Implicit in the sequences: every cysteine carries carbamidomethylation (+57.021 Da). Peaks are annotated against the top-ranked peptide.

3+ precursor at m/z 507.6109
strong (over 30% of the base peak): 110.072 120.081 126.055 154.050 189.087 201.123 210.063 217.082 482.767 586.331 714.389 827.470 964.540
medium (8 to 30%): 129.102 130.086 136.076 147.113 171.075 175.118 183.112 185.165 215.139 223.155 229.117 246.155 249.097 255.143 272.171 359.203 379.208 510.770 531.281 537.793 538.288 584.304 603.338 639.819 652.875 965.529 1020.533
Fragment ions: {"H immonium": 110.072, "y1": 175.118, "internal LS-H2O": 183.112, "a2": 189.087, "internal LS": 201.123, "b2": 217.082, "internal EV": 229.117, "y2-NH3": 255.143, "y2": 272.171, "y3": 359.203, "internal LQH": 379.208, "y8²⁺": 482.767, "y9-H2O²⁺": 537.793, "y9-NH3²⁺": 538.288, "y5": 586.331, "y10²⁺": 603.338, "y11²⁺": 652.875, "y6": 714.389, "y7": 827.470, "y8": 964.540}
Proposed peptide: SEVLQHIQNLSPR
How sure: 0.99
Mods: none; Molecular formula: C65H109N21O21; Mass error: +0.1 ppm; Share of listed intensity explained: 65%; Cleavages seen: 9 of 12

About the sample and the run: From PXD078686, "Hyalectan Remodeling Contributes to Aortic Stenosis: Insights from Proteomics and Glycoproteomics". The sample comes from Homo sapiens. Recorded for this sample: material: aortic valve leaflet; extract: 4 M guanidine hydrochloride extract (core matrisome), deglycosylated. The enzyme used for digestion was trypsin. Data were collected with HCD fragmentation on Q Exactive HF.